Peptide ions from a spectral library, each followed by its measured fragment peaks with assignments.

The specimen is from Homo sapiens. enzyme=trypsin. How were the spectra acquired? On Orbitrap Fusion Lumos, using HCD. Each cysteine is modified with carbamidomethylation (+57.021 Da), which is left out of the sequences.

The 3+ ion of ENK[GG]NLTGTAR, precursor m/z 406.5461
115.05 8
126.16 2
129.10 24
130.09 9
131.08 5 internal TG-28
139.32 3
141.10 11
147.11 8
158.09 4 y1-17
159.08 5 internal TG
173.13 9
175.12 28 y1
178.22 24
183.11 4
193.61 4 y4-18^2+
200.14 7
201.12 5
226.08 12 b2-18
226.12 5
229.13 6 y2-17
246.16 11 y2
251.15 6
260.61 7
269.12 8
294.64 9
302.49 4
302.93 5
312.17 7
315.20 6
317.15 5
347.20 9 y3
347.68 4
349.71 8
354.18 5
356.52 5
357.19 7 b5^2+
369.86 5
370.19 9
375.53 7
386.21 6 y4-18
387.20 7 y4-17
394.25 5
404.23 100 y4
411.20 8
412.26 40
435.23 8
451.20 5
459.00 4
461.25 5
468.22 11 b3-18
486.23 6 b3
487.26 6 y5-18
490.24 4
505.27 61 y5
505.35 6
525.24 6
537.28 5
582.27 9 b4-18
608.87 4
611.38 10
612.40 5
618.35 7 y6
698.42 24
732.40 5 y7
Confidence: 99%